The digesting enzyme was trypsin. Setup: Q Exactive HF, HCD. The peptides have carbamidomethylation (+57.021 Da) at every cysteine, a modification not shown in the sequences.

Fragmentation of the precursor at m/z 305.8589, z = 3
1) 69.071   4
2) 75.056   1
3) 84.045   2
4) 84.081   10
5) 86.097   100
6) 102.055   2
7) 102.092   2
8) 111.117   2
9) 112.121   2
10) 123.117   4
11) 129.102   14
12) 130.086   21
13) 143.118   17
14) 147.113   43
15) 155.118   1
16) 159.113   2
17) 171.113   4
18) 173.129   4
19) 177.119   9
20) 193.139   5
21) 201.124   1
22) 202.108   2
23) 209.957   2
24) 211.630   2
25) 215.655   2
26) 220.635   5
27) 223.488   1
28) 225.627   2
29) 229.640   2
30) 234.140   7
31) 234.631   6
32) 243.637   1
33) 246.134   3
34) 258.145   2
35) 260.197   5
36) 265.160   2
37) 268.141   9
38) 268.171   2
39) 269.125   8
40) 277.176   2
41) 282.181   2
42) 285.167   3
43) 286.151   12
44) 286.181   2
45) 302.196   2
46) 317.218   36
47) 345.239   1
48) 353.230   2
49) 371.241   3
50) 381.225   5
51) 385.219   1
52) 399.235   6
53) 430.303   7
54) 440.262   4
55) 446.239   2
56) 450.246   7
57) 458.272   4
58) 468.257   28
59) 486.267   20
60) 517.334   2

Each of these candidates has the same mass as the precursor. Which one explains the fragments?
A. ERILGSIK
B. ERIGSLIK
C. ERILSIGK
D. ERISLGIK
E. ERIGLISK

D

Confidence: 0.99
What each peak is: 84.05: immonium E-H2O; 84.08: immonium K-NH3; 86.10: immonium L/I; 102.06: a1; 129.10: y1-H2O; 130.09: y1-NH3; 143.12: int. LG-CO; 147.11: y1; 159.11: y3++; 171.11: int. LG; 173.13: int. IS-CO; 201.12: int. IS; 215.66: y4++; 234.63: b4-H2O++; 243.64: b4++; 258.15: int. SLG; 260.20: y2; 268.14: b2-H2O; 269.13: b2-NH3; 286.15: b2; 317.22: y3; 371.24: a3; 381.23: b3-H2O; 399.24: b3; 430.30: y4; 458.27: a4; 468.26: b4-H2O; 486.27: b4; 517.33: y5